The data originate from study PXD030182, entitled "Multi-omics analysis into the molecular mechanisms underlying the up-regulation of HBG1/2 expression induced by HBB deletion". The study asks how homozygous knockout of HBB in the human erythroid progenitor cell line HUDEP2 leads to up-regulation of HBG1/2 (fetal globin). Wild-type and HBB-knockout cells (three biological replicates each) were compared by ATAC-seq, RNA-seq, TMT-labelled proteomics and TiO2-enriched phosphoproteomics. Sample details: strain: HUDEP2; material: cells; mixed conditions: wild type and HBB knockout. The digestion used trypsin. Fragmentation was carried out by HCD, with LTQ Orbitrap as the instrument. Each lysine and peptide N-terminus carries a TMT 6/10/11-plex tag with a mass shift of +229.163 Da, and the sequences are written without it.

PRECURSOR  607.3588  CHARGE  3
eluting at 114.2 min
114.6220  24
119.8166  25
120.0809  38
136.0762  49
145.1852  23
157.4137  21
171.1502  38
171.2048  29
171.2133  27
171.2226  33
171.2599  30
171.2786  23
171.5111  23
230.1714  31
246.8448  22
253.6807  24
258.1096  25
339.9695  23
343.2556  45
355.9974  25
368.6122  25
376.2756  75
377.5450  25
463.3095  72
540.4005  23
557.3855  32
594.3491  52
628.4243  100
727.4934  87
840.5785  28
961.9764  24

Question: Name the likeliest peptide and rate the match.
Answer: ITLAVLEQEMSK
Conf.: 0.99

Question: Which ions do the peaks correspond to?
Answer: intact tag (230.1714), int EQ (258.1096), b1 (343.2556), y1 (376.2756), y2 (463.3095), b3 (557.3855), y3 (594.3491), b4 (628.4243), b5 (727.4934), b6 (840.5785)

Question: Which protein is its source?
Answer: Ectopic P granules protein 5 homolog (EPG5, Q9HCE0), residues 2233 to 2244.

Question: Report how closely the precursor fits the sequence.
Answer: With a calculated m/z of 607.3583, the error comes to +0.8 ppm.